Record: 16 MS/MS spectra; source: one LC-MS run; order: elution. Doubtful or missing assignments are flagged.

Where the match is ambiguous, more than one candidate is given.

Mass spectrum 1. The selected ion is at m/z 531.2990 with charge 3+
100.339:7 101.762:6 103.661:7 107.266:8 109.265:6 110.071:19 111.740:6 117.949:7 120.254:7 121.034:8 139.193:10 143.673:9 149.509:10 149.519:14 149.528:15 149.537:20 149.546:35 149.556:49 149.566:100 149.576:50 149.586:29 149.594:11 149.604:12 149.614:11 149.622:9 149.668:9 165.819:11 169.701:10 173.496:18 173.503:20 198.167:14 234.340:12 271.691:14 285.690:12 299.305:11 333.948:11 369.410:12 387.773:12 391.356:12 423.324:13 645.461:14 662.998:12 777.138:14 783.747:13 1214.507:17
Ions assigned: no assignments
Assignment: no confident match

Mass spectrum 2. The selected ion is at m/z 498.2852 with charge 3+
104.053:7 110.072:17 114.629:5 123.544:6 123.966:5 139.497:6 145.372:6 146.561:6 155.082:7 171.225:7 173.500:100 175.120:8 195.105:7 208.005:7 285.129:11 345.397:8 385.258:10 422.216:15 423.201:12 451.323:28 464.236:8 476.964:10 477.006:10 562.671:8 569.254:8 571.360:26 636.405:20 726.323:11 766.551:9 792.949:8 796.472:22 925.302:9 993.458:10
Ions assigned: no assignments
Assignment: unidentified

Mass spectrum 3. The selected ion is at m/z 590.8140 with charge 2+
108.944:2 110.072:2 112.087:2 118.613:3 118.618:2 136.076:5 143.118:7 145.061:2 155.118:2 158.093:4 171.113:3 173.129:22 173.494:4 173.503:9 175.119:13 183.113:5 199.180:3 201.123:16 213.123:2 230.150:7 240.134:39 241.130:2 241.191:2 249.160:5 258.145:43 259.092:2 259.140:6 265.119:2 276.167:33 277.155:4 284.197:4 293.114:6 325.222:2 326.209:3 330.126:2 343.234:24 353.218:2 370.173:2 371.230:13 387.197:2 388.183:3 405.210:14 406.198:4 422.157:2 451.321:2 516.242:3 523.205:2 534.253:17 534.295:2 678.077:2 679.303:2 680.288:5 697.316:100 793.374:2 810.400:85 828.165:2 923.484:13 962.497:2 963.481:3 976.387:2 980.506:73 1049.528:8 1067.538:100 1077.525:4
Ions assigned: no assignments
Assignment: no peptide assigned

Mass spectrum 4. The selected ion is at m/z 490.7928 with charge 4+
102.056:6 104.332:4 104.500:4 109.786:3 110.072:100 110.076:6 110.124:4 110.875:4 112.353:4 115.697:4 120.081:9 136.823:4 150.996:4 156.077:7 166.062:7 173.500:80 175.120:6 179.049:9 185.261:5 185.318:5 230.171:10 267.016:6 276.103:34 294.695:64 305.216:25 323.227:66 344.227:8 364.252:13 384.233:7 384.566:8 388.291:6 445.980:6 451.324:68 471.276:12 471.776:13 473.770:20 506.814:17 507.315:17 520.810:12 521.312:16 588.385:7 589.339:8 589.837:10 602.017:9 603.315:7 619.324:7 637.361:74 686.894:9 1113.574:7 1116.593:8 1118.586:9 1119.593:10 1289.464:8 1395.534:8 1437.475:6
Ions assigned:
immonium E: 102.056
immonium H: 110.072
y2^2+: 294.695
whole tag: 305.216
y3^2+: 344.227
y1: 451.324
b5^2+: 473.770
y2: 588.385
b8^2+: 637.361
b9^2+: 686.894
Assignment: [TMTpro]-LRNEEVIDVHK[TMTpro] (0.40)

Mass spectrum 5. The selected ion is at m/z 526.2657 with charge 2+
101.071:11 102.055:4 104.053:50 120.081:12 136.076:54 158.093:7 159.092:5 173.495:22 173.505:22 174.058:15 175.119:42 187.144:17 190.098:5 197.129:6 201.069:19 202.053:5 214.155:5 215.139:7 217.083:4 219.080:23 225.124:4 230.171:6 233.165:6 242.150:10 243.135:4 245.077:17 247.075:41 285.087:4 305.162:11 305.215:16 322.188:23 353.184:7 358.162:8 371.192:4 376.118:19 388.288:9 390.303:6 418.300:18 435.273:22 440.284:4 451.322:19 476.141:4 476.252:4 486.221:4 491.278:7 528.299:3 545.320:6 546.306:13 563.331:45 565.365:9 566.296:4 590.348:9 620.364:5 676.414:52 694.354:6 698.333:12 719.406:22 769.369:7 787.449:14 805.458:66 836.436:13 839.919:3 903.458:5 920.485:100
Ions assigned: no assignments
Assignment: no confident match

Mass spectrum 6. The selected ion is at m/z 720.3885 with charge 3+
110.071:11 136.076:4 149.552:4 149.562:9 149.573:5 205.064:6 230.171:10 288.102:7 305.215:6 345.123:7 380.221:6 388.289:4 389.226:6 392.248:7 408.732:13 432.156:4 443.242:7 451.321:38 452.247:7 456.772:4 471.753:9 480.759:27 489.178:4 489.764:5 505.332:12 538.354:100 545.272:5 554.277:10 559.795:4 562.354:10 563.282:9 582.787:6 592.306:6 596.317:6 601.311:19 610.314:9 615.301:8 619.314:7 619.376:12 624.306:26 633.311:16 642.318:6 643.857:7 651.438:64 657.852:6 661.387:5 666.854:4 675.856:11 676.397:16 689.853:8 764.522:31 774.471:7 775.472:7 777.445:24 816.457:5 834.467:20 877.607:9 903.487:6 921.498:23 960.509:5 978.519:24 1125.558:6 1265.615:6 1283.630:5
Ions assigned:
immonium H: 110.071
y4^2+: 380.221
y5^2+: 408.732
y6-18^2+: 443.242
y6^2+: 452.247
y5: 816.457
y6: 903.487
Assignment: [TMTpro]-SFFTLPC[Carbamidomethyl]VSGNHGK[TMTpro] (0.65)

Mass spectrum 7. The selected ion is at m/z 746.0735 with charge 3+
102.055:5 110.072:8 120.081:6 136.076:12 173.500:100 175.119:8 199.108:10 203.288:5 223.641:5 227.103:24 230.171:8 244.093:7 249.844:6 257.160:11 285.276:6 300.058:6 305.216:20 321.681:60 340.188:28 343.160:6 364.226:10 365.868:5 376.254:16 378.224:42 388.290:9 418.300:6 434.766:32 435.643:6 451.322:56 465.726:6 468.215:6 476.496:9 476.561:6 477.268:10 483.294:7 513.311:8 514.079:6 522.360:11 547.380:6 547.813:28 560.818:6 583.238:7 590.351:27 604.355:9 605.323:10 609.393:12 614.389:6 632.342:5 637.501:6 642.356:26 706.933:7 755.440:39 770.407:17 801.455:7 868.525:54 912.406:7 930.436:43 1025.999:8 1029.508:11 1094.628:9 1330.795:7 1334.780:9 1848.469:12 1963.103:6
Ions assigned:
immonium E: 102.055
immonium H: 110.072
internal PE-28: 199.108
internal PE: 227.103
b2^2+: 257.160
whole tag: 305.216
b3^2+: 321.681
internal LPE: 340.188
b1: 376.254
b4^2+: 378.224
b5^2+: 434.766
y1: 451.322
b6^2+: 483.294
b2: 513.311
y2: 522.360
b7^2+: 547.813
b8^2+: 604.355
y3: 609.393
b3: 642.356
b4: 755.440
b5: 868.525
b7: 1094.628
Assignment: [TMTpro]-AHEILPELVC[Carbamidomethyl]C[Carbamidomethyl]SAK[TMTpro] picked at isotope +1 (0.90)

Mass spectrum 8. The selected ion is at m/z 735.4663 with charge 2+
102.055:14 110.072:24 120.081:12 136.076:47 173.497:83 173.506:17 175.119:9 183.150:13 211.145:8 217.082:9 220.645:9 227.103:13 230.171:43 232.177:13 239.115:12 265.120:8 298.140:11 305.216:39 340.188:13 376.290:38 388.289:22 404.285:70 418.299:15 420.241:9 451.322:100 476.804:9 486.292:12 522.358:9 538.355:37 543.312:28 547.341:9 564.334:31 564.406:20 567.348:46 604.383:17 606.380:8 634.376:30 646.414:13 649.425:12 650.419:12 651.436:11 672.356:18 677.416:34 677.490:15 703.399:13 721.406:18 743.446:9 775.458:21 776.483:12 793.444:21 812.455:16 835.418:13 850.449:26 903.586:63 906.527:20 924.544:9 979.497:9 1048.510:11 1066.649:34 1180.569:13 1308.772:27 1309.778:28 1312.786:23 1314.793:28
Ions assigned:
immonium E: 102.055
immonium Y: 136.076
whole tag: 305.216
internal PEL: 340.188
a1: 376.290
b1: 404.285
y1: 451.322
y2: 564.406
b2: 567.348
y3: 677.490
b4: 793.444
y5: 903.586
b5: 906.527
y6: 1066.649
Assignment: [TMTpro]-VYPELLK[TMTpro] (0.65)

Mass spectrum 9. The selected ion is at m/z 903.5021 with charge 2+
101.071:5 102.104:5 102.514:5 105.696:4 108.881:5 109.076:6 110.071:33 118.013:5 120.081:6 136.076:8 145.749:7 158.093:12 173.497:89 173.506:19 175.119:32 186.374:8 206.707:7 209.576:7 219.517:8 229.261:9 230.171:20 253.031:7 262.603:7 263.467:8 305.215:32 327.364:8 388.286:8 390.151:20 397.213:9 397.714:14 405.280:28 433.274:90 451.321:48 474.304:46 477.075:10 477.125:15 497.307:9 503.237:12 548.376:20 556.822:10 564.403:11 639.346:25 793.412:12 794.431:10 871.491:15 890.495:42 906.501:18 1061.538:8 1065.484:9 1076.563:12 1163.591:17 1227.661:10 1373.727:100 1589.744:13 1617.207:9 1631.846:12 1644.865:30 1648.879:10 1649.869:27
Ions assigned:
immonium Q: 101.071
y1-17: 158.093
y1: 175.119
whole tag: 305.215
a1: 405.280
b1: 433.274
y4: 474.304
y8: 890.495
y10: 1076.563
y11: 1163.591
y13: 1373.727
Assignment: [TMTpro]-QPLSADTLSDVLSR (0.80)

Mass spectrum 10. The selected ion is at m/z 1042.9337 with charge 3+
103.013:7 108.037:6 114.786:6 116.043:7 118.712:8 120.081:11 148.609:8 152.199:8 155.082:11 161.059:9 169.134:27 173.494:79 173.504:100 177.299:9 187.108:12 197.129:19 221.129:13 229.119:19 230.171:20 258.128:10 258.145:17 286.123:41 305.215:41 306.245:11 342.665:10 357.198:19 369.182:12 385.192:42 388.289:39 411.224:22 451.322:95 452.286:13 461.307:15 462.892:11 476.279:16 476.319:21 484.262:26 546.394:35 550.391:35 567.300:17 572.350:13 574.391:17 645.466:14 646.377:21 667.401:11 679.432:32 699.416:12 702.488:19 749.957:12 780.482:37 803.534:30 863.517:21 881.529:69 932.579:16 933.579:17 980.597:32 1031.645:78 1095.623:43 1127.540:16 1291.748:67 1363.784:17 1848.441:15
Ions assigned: no assignments
Assignment: unassigned

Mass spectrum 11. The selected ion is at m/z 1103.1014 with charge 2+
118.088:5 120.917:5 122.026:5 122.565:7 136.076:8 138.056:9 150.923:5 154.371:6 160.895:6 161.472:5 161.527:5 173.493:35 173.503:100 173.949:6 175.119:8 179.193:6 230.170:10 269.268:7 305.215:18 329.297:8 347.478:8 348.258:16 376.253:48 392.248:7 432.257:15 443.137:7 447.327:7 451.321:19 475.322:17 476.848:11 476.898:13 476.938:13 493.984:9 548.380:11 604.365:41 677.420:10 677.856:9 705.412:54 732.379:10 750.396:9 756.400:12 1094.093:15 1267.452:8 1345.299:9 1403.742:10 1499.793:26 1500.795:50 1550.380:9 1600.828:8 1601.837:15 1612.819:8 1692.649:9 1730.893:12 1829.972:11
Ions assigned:
y1: 175.119
whole tag: 305.215
a1: 348.258
b1: 376.253
y4: 432.257
a2: 447.327
b2: 475.322
b3: 604.365
a4: 677.420
b4: 705.412
y14^2+: 750.396
precursor-17^2+: 1094.093
y14: 1499.793
y14 isotope: 1500.795
y15: 1600.828
y15 isotope: 1601.837
b15: 1829.972
Assignment: [TMTpro]-AVETPPMSSVNLLEGLSR picked at isotope +1 (0.90)

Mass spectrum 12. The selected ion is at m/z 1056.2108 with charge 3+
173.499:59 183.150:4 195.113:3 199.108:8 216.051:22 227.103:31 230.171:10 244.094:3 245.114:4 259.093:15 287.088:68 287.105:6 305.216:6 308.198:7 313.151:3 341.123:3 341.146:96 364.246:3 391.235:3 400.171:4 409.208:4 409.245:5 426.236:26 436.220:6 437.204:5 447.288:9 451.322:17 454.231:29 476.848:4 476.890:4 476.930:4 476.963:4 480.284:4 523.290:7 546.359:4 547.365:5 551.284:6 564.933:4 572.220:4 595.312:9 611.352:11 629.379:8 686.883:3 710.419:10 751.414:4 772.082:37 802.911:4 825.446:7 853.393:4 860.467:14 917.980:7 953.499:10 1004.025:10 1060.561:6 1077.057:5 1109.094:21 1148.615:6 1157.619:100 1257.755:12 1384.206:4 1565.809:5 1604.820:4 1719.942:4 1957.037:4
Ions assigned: no assignments
Assignment: no reliable match

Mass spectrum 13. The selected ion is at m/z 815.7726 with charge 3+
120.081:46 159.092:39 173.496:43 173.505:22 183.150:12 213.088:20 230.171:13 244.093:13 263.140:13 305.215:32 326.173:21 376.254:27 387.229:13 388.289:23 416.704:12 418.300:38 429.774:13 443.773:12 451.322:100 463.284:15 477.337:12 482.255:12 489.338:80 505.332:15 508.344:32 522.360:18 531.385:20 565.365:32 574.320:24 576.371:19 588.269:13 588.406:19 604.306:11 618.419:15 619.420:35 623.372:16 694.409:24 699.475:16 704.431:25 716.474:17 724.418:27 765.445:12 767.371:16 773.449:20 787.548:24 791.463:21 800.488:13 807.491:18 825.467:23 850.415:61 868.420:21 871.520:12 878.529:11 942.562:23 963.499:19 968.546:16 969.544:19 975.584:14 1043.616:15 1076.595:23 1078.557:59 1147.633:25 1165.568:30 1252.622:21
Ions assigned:
immonium W: 159.092
whole tag: 305.215
y1: 451.322
b2: 463.284
y2: 508.344
b3: 576.371
y3: 623.372
b4: 704.431
y4: 724.418
b5-18: 773.449
b5: 791.463
y5: 825.467
b8: 1147.633
Assignment: [TMTpro]-SALQSINEWASQTTDGK[TMTpro] picked at isotope +1 (0.90)
Likely interfering peptide: [TMTpro]-LLGPDAAINLADPDGALAK[TMTpro] (3+, m/z 815.14): y2 522.360, b2 531.385, b3 588.406, b5 800.488, b6 871.520, y6 878.529, b7 942.562, y7 975.584

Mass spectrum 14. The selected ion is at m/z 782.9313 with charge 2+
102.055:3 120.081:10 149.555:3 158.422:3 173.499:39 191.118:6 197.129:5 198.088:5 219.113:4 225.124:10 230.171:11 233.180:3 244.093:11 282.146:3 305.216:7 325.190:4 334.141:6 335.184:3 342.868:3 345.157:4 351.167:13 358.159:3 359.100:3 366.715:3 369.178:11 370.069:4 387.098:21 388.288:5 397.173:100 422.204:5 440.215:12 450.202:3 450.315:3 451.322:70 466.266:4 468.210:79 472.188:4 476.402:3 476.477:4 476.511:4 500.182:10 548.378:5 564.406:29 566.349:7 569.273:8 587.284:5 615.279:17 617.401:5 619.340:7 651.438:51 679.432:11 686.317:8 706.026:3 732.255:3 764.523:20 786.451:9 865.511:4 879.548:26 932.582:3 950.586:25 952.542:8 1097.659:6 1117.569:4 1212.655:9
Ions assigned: no assignments
Assignment: unknown

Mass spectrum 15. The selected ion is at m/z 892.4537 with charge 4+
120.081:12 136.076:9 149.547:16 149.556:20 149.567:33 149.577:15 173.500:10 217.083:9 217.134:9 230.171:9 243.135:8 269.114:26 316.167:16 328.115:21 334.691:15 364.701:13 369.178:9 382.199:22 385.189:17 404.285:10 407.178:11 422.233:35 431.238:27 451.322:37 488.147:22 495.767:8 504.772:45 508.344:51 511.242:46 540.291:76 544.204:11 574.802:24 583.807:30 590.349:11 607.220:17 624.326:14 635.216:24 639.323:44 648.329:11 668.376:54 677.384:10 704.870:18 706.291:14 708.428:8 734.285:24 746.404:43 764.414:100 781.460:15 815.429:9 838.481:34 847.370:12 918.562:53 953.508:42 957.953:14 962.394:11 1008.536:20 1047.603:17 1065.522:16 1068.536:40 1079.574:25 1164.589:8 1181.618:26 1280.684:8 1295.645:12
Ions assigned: no assignments
Assignment: not identified

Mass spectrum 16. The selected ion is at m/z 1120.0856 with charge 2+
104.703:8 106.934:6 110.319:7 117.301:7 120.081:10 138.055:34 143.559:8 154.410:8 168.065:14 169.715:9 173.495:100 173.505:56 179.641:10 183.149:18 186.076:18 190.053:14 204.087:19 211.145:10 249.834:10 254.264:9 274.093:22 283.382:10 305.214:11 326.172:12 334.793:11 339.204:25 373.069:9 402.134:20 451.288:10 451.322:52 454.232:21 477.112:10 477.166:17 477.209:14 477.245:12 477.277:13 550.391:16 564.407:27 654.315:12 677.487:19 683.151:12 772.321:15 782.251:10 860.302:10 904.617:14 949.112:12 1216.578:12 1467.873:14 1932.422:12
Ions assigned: no assignments
Assignment: unknown

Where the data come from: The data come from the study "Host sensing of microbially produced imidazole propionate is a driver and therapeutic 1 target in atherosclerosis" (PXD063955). The material is from Mus musculus. The digest was prepared with trypsin. Instrument: Orbitrap Fusion, HCD.